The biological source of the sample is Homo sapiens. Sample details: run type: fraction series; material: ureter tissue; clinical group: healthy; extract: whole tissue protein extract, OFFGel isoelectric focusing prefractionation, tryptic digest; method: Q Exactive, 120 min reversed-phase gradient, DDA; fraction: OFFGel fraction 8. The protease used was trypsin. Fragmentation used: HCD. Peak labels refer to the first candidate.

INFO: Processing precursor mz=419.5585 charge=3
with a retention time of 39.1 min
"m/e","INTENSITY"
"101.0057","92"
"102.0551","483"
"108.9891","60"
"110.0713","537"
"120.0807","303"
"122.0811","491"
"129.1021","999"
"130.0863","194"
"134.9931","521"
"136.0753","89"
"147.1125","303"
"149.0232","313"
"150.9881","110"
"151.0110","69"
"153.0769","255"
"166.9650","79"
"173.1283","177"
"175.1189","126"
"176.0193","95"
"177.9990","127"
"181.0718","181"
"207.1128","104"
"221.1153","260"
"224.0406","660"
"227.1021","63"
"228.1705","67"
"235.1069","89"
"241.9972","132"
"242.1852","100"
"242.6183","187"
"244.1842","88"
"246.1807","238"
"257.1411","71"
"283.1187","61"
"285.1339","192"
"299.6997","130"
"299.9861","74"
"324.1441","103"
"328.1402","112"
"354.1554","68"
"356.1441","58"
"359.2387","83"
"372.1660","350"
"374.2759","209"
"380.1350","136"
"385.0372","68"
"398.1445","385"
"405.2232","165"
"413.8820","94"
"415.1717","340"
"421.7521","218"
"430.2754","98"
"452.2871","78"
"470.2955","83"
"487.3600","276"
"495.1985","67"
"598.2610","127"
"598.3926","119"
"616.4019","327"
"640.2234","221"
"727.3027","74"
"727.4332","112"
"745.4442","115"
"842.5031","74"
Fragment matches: 147.11 y1, 246.18 y2, 374.28 y3, 487.36 y4, 244.18 y4++, 616.40 y5, 745.44 y6, 842.50 y7, 421.75 y7++, 181.07 b1, 328.14 b2, 415.17 b3, 129.10 y1-H2O, 130.09 y1-NH3, 228.17 y2-H2O, 598.39 y5-H2O, 299.70 y5-H2O++, 727.43 y6-H2O, 153.08 a1, 413.88 precursor-NH3+++, 356.14 internal-PEE, 470.30 internal-ELKV, 102.06 immonium E, 110.07 immonium H, 120.08 immonium F
Putative peptide: [+43.0058]-HFSPEELKVK (confidence 99%)
Error: -1.9 ppm | Explained intensity: 48% | From protein: Alpha-crystallin B chain (CRYAB, P02511) | Taxon: Homo sapiens